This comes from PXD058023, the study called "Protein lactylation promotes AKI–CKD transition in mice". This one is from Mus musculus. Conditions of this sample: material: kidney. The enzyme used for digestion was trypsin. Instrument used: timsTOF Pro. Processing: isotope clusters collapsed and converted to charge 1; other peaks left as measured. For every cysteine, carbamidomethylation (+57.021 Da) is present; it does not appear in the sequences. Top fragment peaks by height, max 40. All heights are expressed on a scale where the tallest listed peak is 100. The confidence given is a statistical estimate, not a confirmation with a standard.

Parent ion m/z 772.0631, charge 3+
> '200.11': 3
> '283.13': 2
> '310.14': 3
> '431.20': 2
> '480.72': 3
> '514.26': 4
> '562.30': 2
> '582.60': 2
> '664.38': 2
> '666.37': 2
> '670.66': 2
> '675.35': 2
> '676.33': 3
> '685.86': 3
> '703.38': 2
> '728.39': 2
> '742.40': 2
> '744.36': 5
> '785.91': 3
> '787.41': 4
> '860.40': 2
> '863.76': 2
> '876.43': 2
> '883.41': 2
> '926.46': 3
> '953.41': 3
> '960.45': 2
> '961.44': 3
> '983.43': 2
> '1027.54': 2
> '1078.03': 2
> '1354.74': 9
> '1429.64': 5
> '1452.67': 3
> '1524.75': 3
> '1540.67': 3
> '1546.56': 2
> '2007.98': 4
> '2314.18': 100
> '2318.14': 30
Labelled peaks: y6 at 744.36, y8 at 960.45, y8 2+ at 480.72, b2 at 200.11, b6 at 664.38, b8 at 926.46, b9 at 1027.54, b9 2+ at 514.26, b11 at 1354.74, b12 2+ at 728.39, b13 2+ at 785.91, y11-H2O 2+ at 685.86, b10-NH3 2+ at 562.30, precursor at 2314.18
Shortlist:
  AQTLHLFDTLK[hydroxyisobutyryl]TDPESFHK - 35%